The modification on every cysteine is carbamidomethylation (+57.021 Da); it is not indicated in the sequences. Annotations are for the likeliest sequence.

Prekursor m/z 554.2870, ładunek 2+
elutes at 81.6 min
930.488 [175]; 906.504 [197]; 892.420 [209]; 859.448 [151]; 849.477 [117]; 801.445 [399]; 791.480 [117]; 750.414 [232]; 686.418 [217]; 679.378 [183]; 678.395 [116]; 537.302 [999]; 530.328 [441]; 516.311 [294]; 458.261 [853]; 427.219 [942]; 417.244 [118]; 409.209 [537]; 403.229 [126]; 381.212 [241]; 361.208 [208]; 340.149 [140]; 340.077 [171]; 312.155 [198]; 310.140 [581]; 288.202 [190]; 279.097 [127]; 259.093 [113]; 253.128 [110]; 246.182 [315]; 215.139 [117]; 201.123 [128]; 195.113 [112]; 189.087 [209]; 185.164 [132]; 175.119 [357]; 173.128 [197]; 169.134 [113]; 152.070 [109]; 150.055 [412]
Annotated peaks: y1 +R = 175.119 | y3 +ID = 403.229 | y4 +I = 516.311 | y5 +Y = 679.378 | y6 +A = 750.414 | y7 +V = 849.477 | b2 +EE = 259.093 | b3-18 = 340.149
Interpretation: EEVAYIIDR
Conf.: probable, 90%
Calculated mass: 1106.5608 Da; Matched intensity: 15%; Backbone bonds with an ion: 6 of 8; From protein: Geranylgeranyl diphosphate reductase (aq_104, O66509); Organism: Aquifex aeolicus; Measured neutral mass: 1106.559 Da; Order not fixed by the main ion series: I7-D8

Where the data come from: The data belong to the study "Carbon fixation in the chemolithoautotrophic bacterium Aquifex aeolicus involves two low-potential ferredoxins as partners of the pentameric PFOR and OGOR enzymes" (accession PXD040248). The sample material stems from Aquifex aeolicus. The sample: strain: VF5; material: cells; medium: SME mineral medium with thiosulfate under H2/CO2; time: late exponential phase; extract: total protein extract (5% SDS), S-Trap digestion. Protein cleavage by trypsin. The fragmentation method was HCD, and the measurements were made on Q Exactive.